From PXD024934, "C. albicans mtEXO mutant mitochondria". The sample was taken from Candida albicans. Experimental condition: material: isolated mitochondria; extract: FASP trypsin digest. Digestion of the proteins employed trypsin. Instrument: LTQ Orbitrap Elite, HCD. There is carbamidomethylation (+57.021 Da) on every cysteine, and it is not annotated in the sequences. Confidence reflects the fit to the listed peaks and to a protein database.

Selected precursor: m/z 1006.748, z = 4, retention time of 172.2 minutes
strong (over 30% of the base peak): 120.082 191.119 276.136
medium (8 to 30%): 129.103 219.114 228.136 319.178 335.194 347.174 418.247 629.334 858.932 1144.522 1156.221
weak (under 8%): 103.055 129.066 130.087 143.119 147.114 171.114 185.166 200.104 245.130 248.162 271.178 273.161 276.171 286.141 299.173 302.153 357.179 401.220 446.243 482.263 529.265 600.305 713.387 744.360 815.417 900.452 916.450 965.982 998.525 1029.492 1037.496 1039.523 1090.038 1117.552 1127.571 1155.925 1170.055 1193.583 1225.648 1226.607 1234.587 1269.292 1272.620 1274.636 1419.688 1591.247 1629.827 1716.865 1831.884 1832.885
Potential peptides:
- FAGAVLDGLAGEKDVIECTFVDSPLFKDEGVDFFSTK (99%)
PTMs: only the fixed ones
Intensity explained: 88%
Bond coverage: 24 of 36
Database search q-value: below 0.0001
Observed mass: 4022.963 Da
Fragment matches: 120.082 is imm F | 129.066 is int(AG) | 129.103 is y1-H2O+ | 130.087 is y1-NH3+ | 143.119 is int(AV-CO) | 147.114 is y1+ | 171.114 is int(AV) | 191.119 is a2+ | 200.104 is int(AGA) | 219.114 is b2+ | 228.136 is int(GAV) | 248.162 is y2+ | 276.136 is b3+ | 276.171 is int(FK) | 286.141 is int(LDG) | 299.173 is int(AGAV) | 319.178 is a4+ | 335.194 is y3+ | 347.174 is b4+ | 357.179 is int(DGLA) | 418.247 is a5+ | 446.243 is b5+ | 482.263 is y4+ | 629.334 is y5+ | 744.360 is y6+ | 815.417 is y14++ | 858.932 is y15++ | 900.452 is y8+ | 916.450 is y16++ | 965.982 is y17++ | 1029.492 is y9+ | 1039.523 is y18++ | 1090.038 is y19++ | 1117.552 is y30+++ | 1144.522 is y10+ | 1170.055 is y20++ | 1193.583 is y32+++ | 1226.607 is y33+++ | 1234.587 is y21++ | 1269.292 is y35+++ | 1272.620 is y11+ | 1419.688 is y12+ | 1629.827 is y14+ | 1716.865 is y15+ | 1831.884 is y16+ | 1832.885 is y16+ 13C